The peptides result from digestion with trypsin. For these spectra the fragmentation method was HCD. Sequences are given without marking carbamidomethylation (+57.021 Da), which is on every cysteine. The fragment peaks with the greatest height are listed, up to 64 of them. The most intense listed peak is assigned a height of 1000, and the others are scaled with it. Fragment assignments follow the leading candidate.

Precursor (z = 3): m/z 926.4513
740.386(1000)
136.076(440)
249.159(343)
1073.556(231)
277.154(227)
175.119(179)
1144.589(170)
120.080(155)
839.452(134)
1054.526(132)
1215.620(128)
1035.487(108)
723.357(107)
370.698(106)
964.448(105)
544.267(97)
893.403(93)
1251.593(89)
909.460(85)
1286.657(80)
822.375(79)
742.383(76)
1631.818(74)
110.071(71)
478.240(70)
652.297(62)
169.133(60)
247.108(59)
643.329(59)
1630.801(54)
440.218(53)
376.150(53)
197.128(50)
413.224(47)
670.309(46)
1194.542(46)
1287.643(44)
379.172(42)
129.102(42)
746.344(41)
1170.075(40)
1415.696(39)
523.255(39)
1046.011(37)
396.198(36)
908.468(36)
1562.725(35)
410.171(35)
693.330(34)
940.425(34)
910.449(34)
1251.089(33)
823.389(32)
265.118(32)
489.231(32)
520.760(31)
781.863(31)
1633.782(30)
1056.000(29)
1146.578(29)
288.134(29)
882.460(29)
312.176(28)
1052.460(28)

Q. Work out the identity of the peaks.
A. 175.119 (y(1) +R), 312.176 (y(2) +H), 413.224 (y(3) +T), 544.267 (y(4) +M), 643.329 (y(5) +V), 740.386 (y(6) +P), 370.698 (y(6)^2), 839.452 (y(7) +V), 1073.556 (y(9) +FS), 1144.589 (y(10) +A), 1215.620 (y(11) +A), 1286.657 (y(12) +A), 1415.696 (y(13) +E), 1630.801 (y(15) +SQ), 1054.526 (y(20)^2), 1251.089 (y(23)^2 +YTE), 277.154 (b(2) +LY), 440.218 (b(3) +Y), 670.309 (b(5) +TE), 746.344 (b(13)^2), 1562.725 (b(14) +A), 781.863 (b(14)^2), 396.198 (y(3)-NH3), 723.357 (y(6)-NH3), 908.468 (y(8)-H2O), 909.460 (y(8)-NH3), 1046.011 (y(20)-NH3^2), 523.255 (b(4)-H2O), 652.297 (b(5)-H2O), 893.403 (b(8)-H2O), 249.159 (a(2)), 169.133 (VP-CO internal), 197.128 (VP internal), 247.108 (YT-H2O internal), 265.118 (YT internal), 379.172 (PGSH internal), 478.240 (PGSHV internal), 110.071 (Imm-H), 120.080 (Imm-F), 136.076 (Imm-Y), 1251.593 (y(23)^2 iso1), 1631.818 (y(15) iso1)

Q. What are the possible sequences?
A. LYYTEPGSHVSQEAAAFSVPVMTHR - near certain, 99%

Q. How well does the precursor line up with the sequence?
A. m/z calculated: 926.4499. Resulting error: +1.5 ppm.